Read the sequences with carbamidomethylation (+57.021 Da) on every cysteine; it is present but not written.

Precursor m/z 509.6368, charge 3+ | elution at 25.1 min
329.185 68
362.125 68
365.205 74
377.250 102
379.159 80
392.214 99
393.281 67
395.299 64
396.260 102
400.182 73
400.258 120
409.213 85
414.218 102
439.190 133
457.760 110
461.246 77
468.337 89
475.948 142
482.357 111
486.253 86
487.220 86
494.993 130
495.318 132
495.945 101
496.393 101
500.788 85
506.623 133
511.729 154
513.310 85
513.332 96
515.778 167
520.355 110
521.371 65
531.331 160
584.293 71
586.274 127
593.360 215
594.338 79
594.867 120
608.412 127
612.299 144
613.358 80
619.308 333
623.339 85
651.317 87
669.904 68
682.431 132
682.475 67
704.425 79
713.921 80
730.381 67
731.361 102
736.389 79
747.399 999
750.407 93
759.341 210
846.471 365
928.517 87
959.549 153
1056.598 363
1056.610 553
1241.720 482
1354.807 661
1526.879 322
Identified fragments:
* 531.331 = y4
* 747.399 = y6
* 846.471 = y7
* 959.549 = y8
* 1056.610 = y9
* 1241.720 = y11
* 1354.807 = y12
* 513.310 = y4-H2O
* 730.381 = y6-NH3
* 365.205 = y6-H2O++
* 704.425 = y13-H2O++
* 396.260 = internal-IGKP
Match: TAIGKPLVSEEVRK
Est. probability: 99%
Other candidates: none close
Formula: C67H119N19O21
Precursor error: +3.8 ppm
Share of listed intensity explained: 38%
Bond coverage: 7 of 13
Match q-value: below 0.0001

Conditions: The sample is from Flavobacterium johnsoniae. Conditions of this sample: medium: CYE medium. Cleavage enzyme: trypsin. Instrument | timsTOF Pro.